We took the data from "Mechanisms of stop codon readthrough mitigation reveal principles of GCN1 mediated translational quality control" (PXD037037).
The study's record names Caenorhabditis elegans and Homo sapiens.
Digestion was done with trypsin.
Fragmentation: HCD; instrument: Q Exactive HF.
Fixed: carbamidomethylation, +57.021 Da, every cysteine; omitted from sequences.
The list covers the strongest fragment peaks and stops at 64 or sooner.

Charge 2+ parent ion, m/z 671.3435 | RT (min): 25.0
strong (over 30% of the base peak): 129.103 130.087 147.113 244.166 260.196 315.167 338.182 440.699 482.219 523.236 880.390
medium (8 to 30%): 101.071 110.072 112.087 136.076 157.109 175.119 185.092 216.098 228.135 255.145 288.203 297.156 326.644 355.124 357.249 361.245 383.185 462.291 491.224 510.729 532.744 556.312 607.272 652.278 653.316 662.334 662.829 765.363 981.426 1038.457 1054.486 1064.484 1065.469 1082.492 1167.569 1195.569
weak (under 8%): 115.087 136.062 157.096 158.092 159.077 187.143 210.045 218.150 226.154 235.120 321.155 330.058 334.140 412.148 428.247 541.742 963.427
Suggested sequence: RHNDELDTTIK
Reliability: firm
Modified residues: none; Monoisotopic mass: 1340.6684 Da; Mass error: +3.0 ppm; Backbone bonds with an ion: 7 of 10; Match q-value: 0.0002; Protein match: Rootletin-like coiled-coil domain-containing protein (lfi-1, A0A5E4LWV7); Observed mass: 1340.672 Da; Order not shown by the fragments: R1-D4
Annotated peaks:
Imm-H	110.072
Imm-R-NH3	112.087
y1-H2O	129.103
y1-NH3	130.087
y1	147.113
y2	260.196
b5^2	326.644
y3	361.245
b6^2	383.185
b7^2	440.699
y4	462.291
b8-H2O^2	482.219
b8^2	491.224
b4	523.236
b9-H2O^2	532.744
b9^2	541.742
b5	652.278
precursor-H2O^2	662.334
precursor-NH3^2	662.829
b6	765.363
b7	880.390
b8-H2O	963.427
a9	1054.486
b9-H2O	1064.484
b9-NH3	1065.469
b9	1082.492
y10-H2O	1167.569
b10	1195.569